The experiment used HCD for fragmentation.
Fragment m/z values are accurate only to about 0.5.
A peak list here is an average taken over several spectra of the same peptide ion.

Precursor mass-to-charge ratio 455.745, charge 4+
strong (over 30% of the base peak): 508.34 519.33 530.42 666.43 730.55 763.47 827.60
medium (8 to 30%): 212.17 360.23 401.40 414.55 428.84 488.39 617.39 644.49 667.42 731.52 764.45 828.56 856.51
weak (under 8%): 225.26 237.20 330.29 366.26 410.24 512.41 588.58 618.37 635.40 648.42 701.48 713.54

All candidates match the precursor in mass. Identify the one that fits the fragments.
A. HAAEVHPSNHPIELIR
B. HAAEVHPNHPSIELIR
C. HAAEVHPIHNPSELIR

B. Ion matches (b and y): 5 for A, 10 for B and 8 for C.

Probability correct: 99%
Annotation:
  401.40 y3
  414.55 y7^2
  428.84 b8^2
  488.39 b9-H2O^2
  508.34 b5
  512.41 y4-H2O
  530.42 y4
  588.58 y10^2
  617.39 a6
  701.48 b13-H2O^2
  713.54 y6-NH3
  730.55 y6
  731.52 y6 M+1
  827.60 y7
  828.56 y7 M+1
  856.51 b8